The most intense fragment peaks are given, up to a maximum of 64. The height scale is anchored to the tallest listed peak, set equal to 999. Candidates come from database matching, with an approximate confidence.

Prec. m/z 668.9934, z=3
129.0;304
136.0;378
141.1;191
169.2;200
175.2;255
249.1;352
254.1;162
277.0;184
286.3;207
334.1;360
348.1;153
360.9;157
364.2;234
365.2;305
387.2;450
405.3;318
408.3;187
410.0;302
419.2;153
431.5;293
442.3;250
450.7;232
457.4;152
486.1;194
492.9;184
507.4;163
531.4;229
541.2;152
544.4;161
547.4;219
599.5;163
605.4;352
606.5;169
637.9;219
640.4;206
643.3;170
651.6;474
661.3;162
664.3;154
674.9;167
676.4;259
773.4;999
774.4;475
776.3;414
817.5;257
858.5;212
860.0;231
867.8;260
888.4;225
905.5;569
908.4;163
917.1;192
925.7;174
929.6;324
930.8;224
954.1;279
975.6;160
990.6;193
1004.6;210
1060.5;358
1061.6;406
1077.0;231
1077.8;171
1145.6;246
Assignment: ATVGRPDTMTDSPALETSR (secure)
Modifications: none
Elemental formula: C81H137N25O32S
Mass error: +0.1 ppm
Intensity explained: 26%
From protein: Neuronal-specific septin-3 (Septin3, A0A571BE69)
Taxon: Mus musculus
Neutral mass: 2003.958 Da
Order not shown by the fragments: A1-T2, V3-M9, L15-S18
Peak assignments: 175.2 y1, 254.1 b3-H2O, 387.2 y7 2+, 605.4 y5, 606.5 y5 iso1, 676.4 y6, 773.4 y7, 774.4 y7 iso1, 858.5 y16-H2O 2+, 917.1 y17 2+, 929.6 b9, 975.6 y9, 1145.6 b11

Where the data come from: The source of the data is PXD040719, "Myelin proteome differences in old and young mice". Taxon: Mus musculus. Sample conditions: strain: C57BL/6J; material: sciatic nerve myelin fraction (pooled nerves); extract: myelin isolated by sucrose gradient ultracentrifugation. enzyme=trypsin. MS/MS on Orbitrap Fusion Lumos, fragmentation by HCD. Fragments were measured at unit resolution, so match them within 0.5 m/z.